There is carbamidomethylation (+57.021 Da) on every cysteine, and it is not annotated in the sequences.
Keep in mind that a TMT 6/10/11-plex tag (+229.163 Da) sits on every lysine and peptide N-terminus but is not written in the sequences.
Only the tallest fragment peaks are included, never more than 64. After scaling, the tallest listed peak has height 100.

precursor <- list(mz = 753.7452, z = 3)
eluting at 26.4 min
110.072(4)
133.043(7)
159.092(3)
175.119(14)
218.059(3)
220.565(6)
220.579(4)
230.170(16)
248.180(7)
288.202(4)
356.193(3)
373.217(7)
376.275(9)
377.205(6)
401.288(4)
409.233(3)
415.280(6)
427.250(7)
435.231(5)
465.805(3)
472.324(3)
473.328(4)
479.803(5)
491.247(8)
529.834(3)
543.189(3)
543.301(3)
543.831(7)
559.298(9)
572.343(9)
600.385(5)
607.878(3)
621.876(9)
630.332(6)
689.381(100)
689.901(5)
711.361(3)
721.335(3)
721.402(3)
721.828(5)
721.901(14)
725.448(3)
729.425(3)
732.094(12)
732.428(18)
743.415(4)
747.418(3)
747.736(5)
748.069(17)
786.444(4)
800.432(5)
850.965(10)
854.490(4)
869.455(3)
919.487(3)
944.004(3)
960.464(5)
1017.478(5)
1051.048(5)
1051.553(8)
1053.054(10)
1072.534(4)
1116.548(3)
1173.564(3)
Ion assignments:
- y1, 175.119
- y3, 373.217
- y4, 559.298
- y8, 1017.478
- y9, 1116.548
- y10, 1173.564
- b3++, 415.280
- b4++, 479.803
- b5++, 543.831
- b6++, 572.343
- b7++, 621.876
- b9++, 729.425
- b10++, 786.444
- b11++, 850.965
- b12++, 944.004
- y3-NH3, 356.193
- precursor-H2O+++, 747.736
- precursor-NH3+++, 748.069
- immonium W, 159.092
- tag ion, 230.170
Sequences that fit:
1. KLEEQGVSQNEWPTR - near certain
Molecular formula: C93[13C]8H161N25[15N]2O31
Calculated mass: 2258.2061 Da
Mass error: +3.4 ppm
Backbone bonds with an ion: 10 of 14
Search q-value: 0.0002
Protein's organism: Oceanidesulfovibrio marinus
Order not fixed by the main ion series: K1-E3, S8-Q9, P13-T14

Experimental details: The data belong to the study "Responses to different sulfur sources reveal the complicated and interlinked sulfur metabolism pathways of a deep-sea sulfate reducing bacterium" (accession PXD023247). The sample material stems from Oceanidesulfovibrio marinus. Sample conditions: run type: fraction series; strain: CS1; material: cells. Proteolysis: trypsin. Acquisition: HCD on Q Exactive Plus.